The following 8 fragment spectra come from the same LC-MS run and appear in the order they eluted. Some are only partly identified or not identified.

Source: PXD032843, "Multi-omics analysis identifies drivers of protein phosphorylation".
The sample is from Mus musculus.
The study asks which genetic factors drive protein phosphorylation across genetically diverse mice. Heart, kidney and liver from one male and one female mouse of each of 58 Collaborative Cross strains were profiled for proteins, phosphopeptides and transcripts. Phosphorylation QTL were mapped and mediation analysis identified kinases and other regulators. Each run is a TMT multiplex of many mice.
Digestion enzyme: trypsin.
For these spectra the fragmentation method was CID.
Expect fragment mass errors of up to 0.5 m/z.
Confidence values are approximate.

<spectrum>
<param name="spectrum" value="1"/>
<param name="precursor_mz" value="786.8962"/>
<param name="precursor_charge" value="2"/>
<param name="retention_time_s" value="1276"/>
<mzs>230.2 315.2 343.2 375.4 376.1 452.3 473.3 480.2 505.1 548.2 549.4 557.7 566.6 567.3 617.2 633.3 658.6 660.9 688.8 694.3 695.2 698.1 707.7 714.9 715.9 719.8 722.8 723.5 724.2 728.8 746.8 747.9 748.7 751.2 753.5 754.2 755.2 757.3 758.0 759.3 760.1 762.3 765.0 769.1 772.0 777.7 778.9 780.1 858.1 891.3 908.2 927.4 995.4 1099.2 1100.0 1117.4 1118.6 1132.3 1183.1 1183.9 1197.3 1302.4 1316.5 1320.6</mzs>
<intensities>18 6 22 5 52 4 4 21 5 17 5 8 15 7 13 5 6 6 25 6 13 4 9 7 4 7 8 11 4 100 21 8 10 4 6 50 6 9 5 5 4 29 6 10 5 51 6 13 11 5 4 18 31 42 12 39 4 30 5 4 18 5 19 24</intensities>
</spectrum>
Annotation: y1 +K[+229.1629] 376.1; y3 +GD 548.2; b1 +[+229.1629]-L 343.2; b2 +H 480.2; b3 +S 567.3; b4 +Q 695.2; b8 1197.3; y2-H2O 473.3; y4-H3PO4 617.2; y4-NH3 698.1; y6-H3PO4 908.2; y7-H3PO4 995.4; y8-H3PO4 1132.3; y8-H3PO4 2+ 566.6; b6-H3PO4 927.4; a1 315.2; a2 452.3; precursor-H2O 2+ 777.7; y3 iso1 549.4
Leading candidate: [+229.1629]-LHSQYS[+79.9663]GDK[+229.1629] (confident, 99%)
Molecular formula: C60[13C]8H108N15[15N]2O23P
Taxon: Mus musculus
Neutral mass: 1571.778 Da

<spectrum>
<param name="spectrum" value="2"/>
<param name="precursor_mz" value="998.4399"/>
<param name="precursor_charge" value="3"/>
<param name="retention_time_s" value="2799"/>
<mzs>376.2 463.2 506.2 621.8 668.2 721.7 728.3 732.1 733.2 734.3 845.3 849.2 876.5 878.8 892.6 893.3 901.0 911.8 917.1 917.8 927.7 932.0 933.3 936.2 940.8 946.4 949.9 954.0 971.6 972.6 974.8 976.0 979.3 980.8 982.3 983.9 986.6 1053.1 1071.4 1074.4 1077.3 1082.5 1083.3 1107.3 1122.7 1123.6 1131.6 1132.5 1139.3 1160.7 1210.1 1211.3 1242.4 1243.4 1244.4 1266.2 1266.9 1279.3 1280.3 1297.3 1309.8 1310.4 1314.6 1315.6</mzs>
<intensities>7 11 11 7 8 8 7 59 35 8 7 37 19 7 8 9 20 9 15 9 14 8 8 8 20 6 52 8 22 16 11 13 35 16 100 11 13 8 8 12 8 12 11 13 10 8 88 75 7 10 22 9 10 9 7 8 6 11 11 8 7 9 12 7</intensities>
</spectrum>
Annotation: y4 506.2; y6 +PE 732.1; y7 +I 845.3; y11 1242.4; y11 2+ 621.8; y16 2+ 849.2; y17 2+ +S 892.6; y18 2+ +A 927.7; b8 1139.3; b10 +AS 1297.3; b15 2+ 876.5; b20 2+ 1131.6; y9-NH3 1071.4; b10-H2O 1279.3; b20-H3PO4 2+ 1082.5; a7 982.3; y6 iso1 733.2; y11 iso1 1243.4; b10-H2O iso1 1280.3
Leading candidate: [+229.1629]-DGEQS[+79.9663]PSEASPSAQAGPENIPEPM[+15.9949]SR (fairly confident, 90%)
Molecular formula: C116[13C]4H191N33[15N]O51PS
Taxon: Mus musculus
Neutral mass: 2992.298 Da

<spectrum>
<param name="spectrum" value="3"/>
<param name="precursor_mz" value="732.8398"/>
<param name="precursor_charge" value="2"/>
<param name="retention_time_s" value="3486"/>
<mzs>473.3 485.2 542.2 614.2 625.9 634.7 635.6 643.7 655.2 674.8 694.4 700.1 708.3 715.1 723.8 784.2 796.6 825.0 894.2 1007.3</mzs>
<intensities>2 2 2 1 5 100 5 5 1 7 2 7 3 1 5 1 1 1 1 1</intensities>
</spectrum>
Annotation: b3-H3PO4 485.2; precursor-H2O 2+ 723.8
Leading candidate: [+229.1629]-SVS[+79.9663]ELS[+79.9663]LQGR (tentative, 60%); or [+229.1629]-S[+79.9663]VSELS[+79.9663]LQGR (doubtful, 30%)
These differ only in where the modification sits.
Taxon: Mus musculus
Neutral mass: 1463.665 Da

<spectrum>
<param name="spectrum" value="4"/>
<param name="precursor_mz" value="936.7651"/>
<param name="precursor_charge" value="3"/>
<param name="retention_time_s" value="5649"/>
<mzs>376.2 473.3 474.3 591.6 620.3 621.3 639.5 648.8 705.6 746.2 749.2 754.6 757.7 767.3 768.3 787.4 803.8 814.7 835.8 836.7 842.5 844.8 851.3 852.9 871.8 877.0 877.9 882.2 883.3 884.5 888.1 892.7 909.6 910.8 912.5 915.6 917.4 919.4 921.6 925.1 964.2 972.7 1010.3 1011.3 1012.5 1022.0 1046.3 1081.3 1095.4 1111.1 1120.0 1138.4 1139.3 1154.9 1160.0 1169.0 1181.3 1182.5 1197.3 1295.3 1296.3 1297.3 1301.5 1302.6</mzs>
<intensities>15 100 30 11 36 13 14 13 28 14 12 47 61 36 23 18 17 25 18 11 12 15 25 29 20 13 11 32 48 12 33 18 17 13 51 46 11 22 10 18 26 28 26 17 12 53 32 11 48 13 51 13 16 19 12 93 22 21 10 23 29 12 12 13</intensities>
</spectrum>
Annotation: y1 +K[+229.1629] 376.2; y2 +P 473.3; y3 +F 620.3; y4 +F 767.3; y5 +D 882.2; y6 +Q 1010.3; y7 +Q 1138.4; y8 +Y 1301.5; y10 2+ +PD 757.7; y11 2+ +N 814.7; y12 2+ +D 871.8; b8 1181.3; b9 +N 1295.3; b11 2+ +PD 754.6; b12 2+ +Y 835.8; b14 2+ +QQ 964.2; b16 2+ +DF 1095.4; b9-H3PO4 1197.3; b16-H3PO4 2+ 1046.3; b17-H3PO4 2+ 1120.0; y2 iso1 474.3; y3 iso1 621.3; y4 iso1 768.3; y6 iso1 1011.3; b8 iso1 1182.5
Leading candidate: [+229.1629]-GSHQM[+15.9949]S[+79.9663]LDNPDYQQDFFPK[+229.1629] (leaning, 65%); or [+229.1629]-GS[+79.9663]HQM[+15.9949]SLDNPDYQQDFFPK[+229.1629] (doubtful, 35%)
These differ only in where the modification sits.
Taxon: Mus musculus
Neutral mass: 2807.273 Da

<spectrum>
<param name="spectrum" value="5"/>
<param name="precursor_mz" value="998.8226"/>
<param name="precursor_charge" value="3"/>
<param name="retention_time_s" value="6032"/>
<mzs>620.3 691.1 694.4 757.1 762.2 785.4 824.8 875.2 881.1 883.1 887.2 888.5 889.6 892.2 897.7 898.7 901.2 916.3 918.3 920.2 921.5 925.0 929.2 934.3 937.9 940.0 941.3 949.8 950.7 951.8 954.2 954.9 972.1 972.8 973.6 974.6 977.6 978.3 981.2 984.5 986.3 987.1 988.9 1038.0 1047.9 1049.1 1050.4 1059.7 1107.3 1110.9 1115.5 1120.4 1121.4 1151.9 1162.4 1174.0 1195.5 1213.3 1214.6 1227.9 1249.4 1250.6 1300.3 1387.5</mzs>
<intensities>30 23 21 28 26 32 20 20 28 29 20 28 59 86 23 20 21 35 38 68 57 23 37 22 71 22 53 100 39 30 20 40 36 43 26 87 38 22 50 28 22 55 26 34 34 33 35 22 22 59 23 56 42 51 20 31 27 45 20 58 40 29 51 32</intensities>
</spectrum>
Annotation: y6 620.3; y7 +A 691.1; y8 +A 762.2; y10 +GT 920.2; y12 +AE 1120.4; y13 +E 1249.4; y18 2+ 892.2; y22 2+ 1110.9; b14 2+ 937.9; b16 2+ +AE 1038.0; y19-H2O 2+ 940.0; b4-H2O 757.1; b16-H3PO4 2+ 988.9; y12 iso1 1121.4; y13 iso1 1250.6
Leading candidate: [+229.1629]-SYNT[+79.9663]PLLNPVAEHEAEGTAASGTSIR (leaning, 70%); or [+229.1629]-S[+79.9663]YNTPLLNPVAEHEAEGTAASGTSIR (doubtful, 15%)
These differ only in where the modification sits.
Taxon: Mus musculus
Neutral mass: 2993.446 Da

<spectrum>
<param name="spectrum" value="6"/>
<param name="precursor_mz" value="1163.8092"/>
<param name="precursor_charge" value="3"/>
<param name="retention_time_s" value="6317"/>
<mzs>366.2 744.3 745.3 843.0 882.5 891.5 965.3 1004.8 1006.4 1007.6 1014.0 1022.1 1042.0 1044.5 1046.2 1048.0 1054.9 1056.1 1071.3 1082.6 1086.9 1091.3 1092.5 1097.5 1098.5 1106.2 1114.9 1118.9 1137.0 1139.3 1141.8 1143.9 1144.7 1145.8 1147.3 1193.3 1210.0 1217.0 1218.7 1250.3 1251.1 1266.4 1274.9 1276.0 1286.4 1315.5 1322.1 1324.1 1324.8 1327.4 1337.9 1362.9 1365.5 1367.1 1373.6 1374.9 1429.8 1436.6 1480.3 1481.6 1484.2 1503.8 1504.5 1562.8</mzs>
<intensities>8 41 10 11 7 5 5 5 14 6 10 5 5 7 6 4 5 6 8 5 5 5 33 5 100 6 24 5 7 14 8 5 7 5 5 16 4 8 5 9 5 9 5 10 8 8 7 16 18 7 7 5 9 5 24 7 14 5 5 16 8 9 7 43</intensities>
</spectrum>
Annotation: y6 744.3; y8 +YV 1006.4; y10 +ED 1250.3; y11 +D 1365.5; b21 2+ 1324.1; b22 2+ +V 1373.6; y23-H3PO4 2+ 1337.9; b17-H3PO4 2+ 1014.0; b18-H3PO4 2+ 1071.3; b20-H3PO4 2+ 1193.3; b21-H3PO4 2+ 1274.9; b22-H3PO4 2+ 1324.8; b24 2+ or b25-H3PO4 2+ 1503.8; y6 iso1 745.3; y8 iso1 1007.6; y10 iso1 1251.1
Leading candidate: [+229.1629]-ADEATAGGS[+79.9663]RS[+79.9663]EDEDEDDEDYVPYVPLR (tentative, 40%); or [+229.1629]-ADEAT[+79.9663]AGGSRS[+79.9663]EDEDEDDEDYVPYVPLR (doubtful, 30%); or [+229.1629]-ADEAT[+79.9663]AGGS[+79.9663]RSEDEDEDDEDYVPYVPLR (doubtful, 20%)
These differ only in where the modification sits.
Taxon: Mus musculus
Neutral mass: 3488.406 Da

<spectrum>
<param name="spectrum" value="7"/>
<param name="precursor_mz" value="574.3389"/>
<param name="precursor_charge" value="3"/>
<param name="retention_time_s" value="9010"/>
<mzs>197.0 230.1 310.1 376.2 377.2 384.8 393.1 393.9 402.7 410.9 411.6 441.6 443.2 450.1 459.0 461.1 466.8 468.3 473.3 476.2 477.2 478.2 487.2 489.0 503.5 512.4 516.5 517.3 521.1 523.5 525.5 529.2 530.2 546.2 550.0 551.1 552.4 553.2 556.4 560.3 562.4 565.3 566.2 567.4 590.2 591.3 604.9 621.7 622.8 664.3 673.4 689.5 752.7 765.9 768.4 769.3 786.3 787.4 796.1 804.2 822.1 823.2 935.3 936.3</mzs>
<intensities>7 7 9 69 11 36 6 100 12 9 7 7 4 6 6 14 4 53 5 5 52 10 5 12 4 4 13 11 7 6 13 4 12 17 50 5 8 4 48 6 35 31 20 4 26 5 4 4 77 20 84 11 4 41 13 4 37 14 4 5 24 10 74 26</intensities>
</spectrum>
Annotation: y1 +K[+229.1629] 376.2; y2 +T 477.2; y3 +L 590.2; y5 +PV 786.3; y5 2+ 393.9; y6 2+ +L 450.1; y8 2+ +SL 550.0; b6 822.1; b6 2+ 411.6; b7 +L 935.3; b7 2+ 468.3; b8 2+ +P 516.5; b10 2+ +VL 622.8; b11 2+ +T 673.4; y5-H2O 768.4; b2-H2O 476.2; b6-H2O 804.2; b6-H2O 2+ 402.7; b11-H2O 2+ 664.3; y1 iso1 377.2; y2 iso1 478.2; y3 iso1 591.3; y5-H2O iso1 769.3; y5 iso1 787.4; b6 iso1 823.2; b7 iso1 936.3
Leading candidate: [+229.1629]-S[+79.9663]PGASLLPVLTK[+229.1629] (tentative, 60%); or [+229.1629]-SPGAS[+79.9663]LLPVLTK[+229.1629] (doubtful, 35%)
These differ only in where the modification sits.
Taxon: Mus musculus
Neutral mass: 1719.995 Da

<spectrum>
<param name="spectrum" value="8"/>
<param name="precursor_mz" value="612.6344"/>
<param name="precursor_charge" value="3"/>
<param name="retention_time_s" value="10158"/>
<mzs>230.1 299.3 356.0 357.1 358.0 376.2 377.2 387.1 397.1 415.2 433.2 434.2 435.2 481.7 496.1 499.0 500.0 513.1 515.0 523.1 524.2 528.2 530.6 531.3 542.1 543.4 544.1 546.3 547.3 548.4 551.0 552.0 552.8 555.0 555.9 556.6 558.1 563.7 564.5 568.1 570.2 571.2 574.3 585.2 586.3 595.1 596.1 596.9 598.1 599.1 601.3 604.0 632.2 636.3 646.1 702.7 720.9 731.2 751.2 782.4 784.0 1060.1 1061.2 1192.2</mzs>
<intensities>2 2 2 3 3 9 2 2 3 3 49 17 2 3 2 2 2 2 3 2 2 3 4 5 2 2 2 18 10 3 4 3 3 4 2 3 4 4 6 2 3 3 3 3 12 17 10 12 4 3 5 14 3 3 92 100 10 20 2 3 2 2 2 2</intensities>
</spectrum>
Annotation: y1 +K[+229.1629] 376.2; y2 +G 433.2; y3 +L 546.3; b1 +[+229.1629]-S[+79.9663] 397.1; b7 2+ 530.6; b9 2+ +MV 646.1; b10 2+ +L 702.7; b11 2+ +G 731.2; y2-H2O 415.2; b7-H3PO4 2+ 481.7; b9-H3PO4 2+ 596.9; y1 iso1 377.2; y2 iso1 434.2
Leading candidate: [+229.1629]-S[+79.9663]MSQAMDMVLGK[+229.1629] (leaning, 75%); or [+229.1629]-SMS[+79.9663]QAMDMVLGK[+229.1629] (doubtful, 20%)
These differ only in where the modification sits.
Taxon: Mus musculus
Neutral mass: 1834.881 Da